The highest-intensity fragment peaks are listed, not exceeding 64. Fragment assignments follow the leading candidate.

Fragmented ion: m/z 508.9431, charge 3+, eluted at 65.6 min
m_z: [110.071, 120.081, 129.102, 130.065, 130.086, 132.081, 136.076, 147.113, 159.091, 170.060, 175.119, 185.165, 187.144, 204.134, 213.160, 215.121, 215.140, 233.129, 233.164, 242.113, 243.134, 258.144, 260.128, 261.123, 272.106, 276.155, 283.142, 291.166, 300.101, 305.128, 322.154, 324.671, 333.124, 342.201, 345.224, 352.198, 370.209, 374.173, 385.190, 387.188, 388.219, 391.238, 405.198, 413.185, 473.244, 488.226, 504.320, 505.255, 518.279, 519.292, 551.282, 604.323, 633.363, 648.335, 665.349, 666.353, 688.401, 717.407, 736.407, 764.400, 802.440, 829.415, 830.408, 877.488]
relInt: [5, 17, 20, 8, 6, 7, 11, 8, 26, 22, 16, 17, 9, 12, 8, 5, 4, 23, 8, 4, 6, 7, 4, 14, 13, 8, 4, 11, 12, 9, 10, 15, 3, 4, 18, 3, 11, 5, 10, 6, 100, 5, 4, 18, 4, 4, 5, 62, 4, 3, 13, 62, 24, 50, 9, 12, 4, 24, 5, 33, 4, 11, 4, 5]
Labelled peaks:
388.22 y4
648.34 y6
764.40 b6
633.36 b5
129.10 y1-H2O
324.67 y6++
551.28 y5
204.13 y2
291.17 y3
370.21 y4-H2O
136.08 imm. Y
147.11 y1
130.09 y1-NH3
504.32 b4
877.49 b7
391.24 b3
736.41 a6
374.17 internal LEM
342.20 internal VLE
473.24 internal VLEM
242.11 internal PSG
What it could be: {"KYVLEMLPYPSGK": "almost certain"}
Modified residues: none | Molecular formula: C72H113N15O19S | Calculated mass: 1523.8058 Da | Error: +1.1 ppm | Intensity explained: 40% | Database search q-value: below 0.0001 | From protein: Leucine--tRNA ligase (leuS, Q1D366) | Location: 35-47 | Organism: Myxococcus xanthus | Order not fixed by the main ion series: K1-V3

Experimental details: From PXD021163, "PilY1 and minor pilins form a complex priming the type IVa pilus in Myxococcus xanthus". The sample under study is from Myxococcus xanthus DK 1622. Recorded for this sample: strain: DK1622 derivative. Enzymatic digestion was performed using trypsin. The measurements were made on Q Exactive.